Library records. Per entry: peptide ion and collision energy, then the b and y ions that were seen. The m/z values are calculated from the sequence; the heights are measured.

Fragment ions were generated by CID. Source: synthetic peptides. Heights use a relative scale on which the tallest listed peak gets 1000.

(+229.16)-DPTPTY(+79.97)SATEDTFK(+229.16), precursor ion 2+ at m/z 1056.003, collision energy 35
-----
345.197 / 1000 "b1"
376.276 / 210 "y1"
442.250 / 60 "b2"
523.344 / 140 "y2"
543.298 / 520 "b3"
624.392 / 980 "y3"
640.350 / 20 "b4"
736.331 / 20 "y10^2+"
739.419 / 290 "y4"
741.398 / 90 "b5"
784.858 / 210 "y11^2+"
835.382 / 40 "y12^2+"
868.461 / 150 "y5"
883.908 / 170 "y13^2+"
969.509 / 240 "y6"
984.428 / 190 "b6"
1040.546 / 110 "y7"
1071.460 / 20 "b7"
1127.578 / 200 "y8"
1142.497 / 60 "b8"
1243.545 / 10 "b9"
1370.608 / 40 "y9"
1372.587 / 100 "b10"
1471.656 / 170 "y10"
1487.614 / 470 "b11"
1568.708 / 440 "y11"
1588.662 / 10 "b12"
1669.756 / 210 "y12"
1735.730 / 30 "b13"
1766.809 / 600 "y13"
-----

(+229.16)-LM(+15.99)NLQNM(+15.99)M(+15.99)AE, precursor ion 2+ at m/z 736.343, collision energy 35
-----
219.098 / 10 "y2"
343.254 / 20 "b1"
366.133 / 70 "y3"
490.290 / 40 "b2"
513.168 / 80 "y4"
604.333 / 60 "b3"
627.211 / 1000 "y5"
717.417 / 170 "b4"
755.270 / 80 "y6"
845.475 / 400 "b5"
868.354 / 30 "y7"
959.518 / 120 "b6"
982.397 / 20 "y8"
1106.554 / 120 "b7"
1129.432 / 10 "y9"
1253.589 / 10 "b8"
-----

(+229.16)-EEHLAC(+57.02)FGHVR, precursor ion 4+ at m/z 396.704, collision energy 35
-----
156.761 / 24 "y4^3+"
175.119 / 71 "y1"
206.127 / 94 "y3^2+"
234.638 / 24 "y4^2+"
274.187 / 200 "y2"
282.806 / 24 "y7^3+"
308.172 / 24 "y5^2+"
313.161 / 565 "b3^2+"
320.501 / 35 "y8^3+"
359.213 / 353 "b1"
366.187 / 200 "y9^3+"
369.703 / 200 "b4^2+"
388.187 / 329 "y6^2+"
405.221 / 82 "b5^2+"
411.246 / 188 "y3"
423.706 / 565 "y7^2+"
437.543 / 141 "b9^3+"
468.268 / 153 "y4"
470.566 / 47 "b10^3+"
480.248 / 1000 "y8^2+"
485.237 / 424 "b6^2+"
488.255 / 212 "b2"
548.777 / 47 "y9^2+"
587.282 / 106 "b8^2+"
613.298 / 24 "y10^2+"
615.336 / 118 "y5"
625.314 / 177 "b3"
655.811 / 24 "b9^2+"
775.367 / 35 "y6"
-----

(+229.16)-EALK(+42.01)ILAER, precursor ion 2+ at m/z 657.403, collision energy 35
-----
301.187 / 40 "y5^2+"
304.162 / 30 "y2"
357.223 / 210 "b4^2+"
359.213 / 430 "b1"
375.199 / 100 "y3"
386.240 / 20 "y6^2+"
413.765 / 70 "b5^2+"
430.250 / 340 "b2"
470.307 / 40 "b6^2+"
488.283 / 160 "y4"
505.826 / 10 "b7^2+"
543.334 / 280 "b3"
601.367 / 210 "y5"
713.440 / 1000 "b4"
771.472 / 310 "y6"
826.524 / 920 "b5"
884.556 / 270 "y7"
939.608 / 520 "b6"
955.594 / 670 "y8"
1010.645 / 310 "b7"
1139.687 / 340 "b8"
-----

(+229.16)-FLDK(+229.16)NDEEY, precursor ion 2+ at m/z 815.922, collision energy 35
-----
377.239 / 60 "b1"
481.807 / 30 "b4^2+"
490.323 / 60 "b2"
538.829 / 50 "b5^2+"
596.342 / 1000 "b6^2+"
605.350 / 440 "b3"
660.864 / 200 "b7^2+"
725.385 / 360 "b8^2+"
962.608 / 20 "b4"
1026.494 / 380 "y6"
1141.521 / 70 "y7"
1254.605 / 70 "y8"
-----